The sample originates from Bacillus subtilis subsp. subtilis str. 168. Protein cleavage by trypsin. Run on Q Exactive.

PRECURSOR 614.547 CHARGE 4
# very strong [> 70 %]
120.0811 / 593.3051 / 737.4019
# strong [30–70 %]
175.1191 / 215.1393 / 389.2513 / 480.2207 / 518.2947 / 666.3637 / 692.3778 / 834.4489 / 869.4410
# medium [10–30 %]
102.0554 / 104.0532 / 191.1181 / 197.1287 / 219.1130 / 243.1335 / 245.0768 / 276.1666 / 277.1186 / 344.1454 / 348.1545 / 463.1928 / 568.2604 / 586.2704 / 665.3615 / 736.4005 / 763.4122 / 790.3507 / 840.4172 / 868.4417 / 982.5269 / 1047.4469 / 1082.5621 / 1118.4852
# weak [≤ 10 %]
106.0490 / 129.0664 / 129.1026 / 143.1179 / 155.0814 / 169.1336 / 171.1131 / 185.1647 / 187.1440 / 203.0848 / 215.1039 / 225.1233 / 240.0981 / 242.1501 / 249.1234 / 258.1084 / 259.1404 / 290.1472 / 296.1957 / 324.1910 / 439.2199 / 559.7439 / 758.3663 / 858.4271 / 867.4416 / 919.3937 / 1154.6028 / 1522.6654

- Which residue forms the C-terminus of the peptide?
  Arginine (R)

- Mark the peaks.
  {"175.1191": "y1 +R", "290.1472": "y2 +D", "480.2207": "y3 +W[+3.9949]", "593.3051": "y4 +L", "692.3778": "y5 +V", "763.4122": "y6 +A", "834.4489": "y7 +A", "790.3507": "b7", "919.3937": "b8 +E", "1047.4469": "b9 +Q", "1118.4852": "b10 +A", "559.7439": "b10++", "1522.6654": "b14", "463.1928": "y3-NH3", "240.0981": "internal-EAG-H2O", "242.1501": "internal-VAA", "258.1084": "internal-EAG", "348.1545": "internal-AFE", "102.0554": "immonium E", "120.0811": "immonium F"}

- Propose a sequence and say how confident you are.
  FDGHSFVEQAFEAGVAAVLW[+3.9949]DR
Probability correct: 0.90

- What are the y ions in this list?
  y1, y2, y3, y4, y5, y6 and y7.

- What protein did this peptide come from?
  UDP-N-acetylmuramoyl-tripeptide--D-alanyl-D-alanine ligase (murF, P96613), residues 51 to 72.

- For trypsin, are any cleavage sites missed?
  The peptide contains none.